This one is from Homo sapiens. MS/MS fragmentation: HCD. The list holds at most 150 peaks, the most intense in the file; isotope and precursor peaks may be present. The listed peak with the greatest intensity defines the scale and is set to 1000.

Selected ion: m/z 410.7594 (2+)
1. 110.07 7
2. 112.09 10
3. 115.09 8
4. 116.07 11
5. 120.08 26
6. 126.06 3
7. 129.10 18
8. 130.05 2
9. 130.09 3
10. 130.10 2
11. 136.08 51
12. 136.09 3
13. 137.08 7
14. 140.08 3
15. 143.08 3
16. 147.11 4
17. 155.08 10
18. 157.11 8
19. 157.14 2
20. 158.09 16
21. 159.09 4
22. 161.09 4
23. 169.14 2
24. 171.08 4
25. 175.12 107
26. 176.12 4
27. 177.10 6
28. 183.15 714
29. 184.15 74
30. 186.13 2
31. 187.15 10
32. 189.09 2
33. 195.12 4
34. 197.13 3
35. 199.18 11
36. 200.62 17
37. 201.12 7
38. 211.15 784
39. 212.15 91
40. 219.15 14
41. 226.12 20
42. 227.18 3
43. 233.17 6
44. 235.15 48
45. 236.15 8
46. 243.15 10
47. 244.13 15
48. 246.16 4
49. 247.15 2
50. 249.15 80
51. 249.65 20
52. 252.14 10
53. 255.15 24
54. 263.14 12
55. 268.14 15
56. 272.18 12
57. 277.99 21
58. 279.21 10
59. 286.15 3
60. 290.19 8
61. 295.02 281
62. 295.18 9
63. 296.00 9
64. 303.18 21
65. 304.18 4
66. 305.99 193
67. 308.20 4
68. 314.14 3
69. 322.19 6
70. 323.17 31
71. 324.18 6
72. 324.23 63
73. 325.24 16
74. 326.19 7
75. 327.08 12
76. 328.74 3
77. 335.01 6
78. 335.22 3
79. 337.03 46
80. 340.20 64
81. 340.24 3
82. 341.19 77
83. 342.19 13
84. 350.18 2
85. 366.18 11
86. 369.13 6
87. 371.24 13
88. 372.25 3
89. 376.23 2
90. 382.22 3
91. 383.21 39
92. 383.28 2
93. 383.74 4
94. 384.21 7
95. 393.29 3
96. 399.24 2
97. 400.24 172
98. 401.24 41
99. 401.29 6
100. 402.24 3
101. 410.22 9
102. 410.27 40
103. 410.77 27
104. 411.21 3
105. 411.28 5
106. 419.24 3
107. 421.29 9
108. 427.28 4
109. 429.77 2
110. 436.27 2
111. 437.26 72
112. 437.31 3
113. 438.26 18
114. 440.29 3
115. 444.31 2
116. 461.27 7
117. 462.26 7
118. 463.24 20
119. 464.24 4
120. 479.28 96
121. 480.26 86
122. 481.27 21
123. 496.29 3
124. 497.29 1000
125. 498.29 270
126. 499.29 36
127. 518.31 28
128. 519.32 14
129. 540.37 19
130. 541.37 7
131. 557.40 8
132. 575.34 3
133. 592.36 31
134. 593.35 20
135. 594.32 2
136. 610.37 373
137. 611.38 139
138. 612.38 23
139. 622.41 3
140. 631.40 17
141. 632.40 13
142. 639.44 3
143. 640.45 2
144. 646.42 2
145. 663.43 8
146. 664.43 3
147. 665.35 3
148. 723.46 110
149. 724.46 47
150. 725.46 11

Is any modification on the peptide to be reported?
The answer is no.

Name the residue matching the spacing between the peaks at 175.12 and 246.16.
The residue matching the gap of 71.04 is alanine (A), residue mass 71.04.

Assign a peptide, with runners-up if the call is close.
1) PLLPPGAR (confidence 99%)

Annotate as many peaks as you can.
ion	m/z
imm(R-17)	112.09
PG internal	155.08
y1-18	157.11
y1-17	158.09
y1	175.12
y1 iso1	176.12
a2	183.15
a2 iso1	184.15
PP internal	195.12
LL-28 internal	199.18
y4^2+	200.62
y4^2+ iso1	201.12
b2	211.15
b2 iso1	212.15
PGA internal	226.12
LL internal	227.18
y2	246.16
y5^2+	249.15
y5^2+ iso1	249.65
PPG internal	252.14
y3-17	286.15
y3	303.18
y3 iso1	304.18
LPP internal	308.20
PPGA internal	323.17
PPGA internal iso1	324.18
b3	324.23
b3 iso1	325.24
y4-18	382.22
y4-17	383.21
y4-17 iso1	384.21
a4	393.29
y4	400.24
y4 iso1	401.24
y4 iso2	402.24
b4	421.29
y5-17	480.26
y5-17 iso1	481.27
y5	497.29
y5 iso1	498.29
y5 iso2	499.29
y6-17	593.35
y6	610.37
y6 iso1	611.38
y6 iso2	612.38
y7	723.46
y7 iso1	724.46
y7 iso2	725.46